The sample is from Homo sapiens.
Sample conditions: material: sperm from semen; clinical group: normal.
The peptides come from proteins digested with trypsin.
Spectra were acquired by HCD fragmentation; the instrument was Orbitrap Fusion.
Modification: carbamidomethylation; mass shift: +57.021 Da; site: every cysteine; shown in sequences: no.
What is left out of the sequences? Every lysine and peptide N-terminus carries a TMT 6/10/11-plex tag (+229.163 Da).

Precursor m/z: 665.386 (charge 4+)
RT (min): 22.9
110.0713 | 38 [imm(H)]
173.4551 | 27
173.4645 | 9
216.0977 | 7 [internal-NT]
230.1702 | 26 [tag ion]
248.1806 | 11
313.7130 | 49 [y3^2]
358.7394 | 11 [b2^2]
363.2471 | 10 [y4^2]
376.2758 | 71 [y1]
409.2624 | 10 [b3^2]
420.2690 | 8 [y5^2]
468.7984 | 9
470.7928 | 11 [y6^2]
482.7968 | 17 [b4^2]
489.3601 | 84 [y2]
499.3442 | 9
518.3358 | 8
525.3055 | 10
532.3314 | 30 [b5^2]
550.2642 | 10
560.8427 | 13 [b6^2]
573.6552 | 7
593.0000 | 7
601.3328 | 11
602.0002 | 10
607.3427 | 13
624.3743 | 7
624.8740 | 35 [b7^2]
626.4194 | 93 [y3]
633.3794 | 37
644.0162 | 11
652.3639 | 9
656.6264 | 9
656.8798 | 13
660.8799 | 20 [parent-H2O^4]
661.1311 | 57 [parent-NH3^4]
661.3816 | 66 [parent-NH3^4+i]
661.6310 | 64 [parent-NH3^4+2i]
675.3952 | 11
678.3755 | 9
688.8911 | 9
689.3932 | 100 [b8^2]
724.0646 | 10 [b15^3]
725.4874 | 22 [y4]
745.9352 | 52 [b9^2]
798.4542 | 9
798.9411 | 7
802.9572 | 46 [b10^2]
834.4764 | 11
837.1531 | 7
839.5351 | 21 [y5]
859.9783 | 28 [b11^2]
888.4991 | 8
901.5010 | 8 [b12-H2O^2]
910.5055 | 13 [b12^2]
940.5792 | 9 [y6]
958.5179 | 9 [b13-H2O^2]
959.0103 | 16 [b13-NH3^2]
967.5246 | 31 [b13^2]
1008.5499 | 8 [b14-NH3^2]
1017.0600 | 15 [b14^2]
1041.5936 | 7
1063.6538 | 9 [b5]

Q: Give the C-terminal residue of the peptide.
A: Lysine, i.e. K.

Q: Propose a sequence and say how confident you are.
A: KETFVGQELNNTNVHLK
Chance of being right: 99%
Runners-up: n/a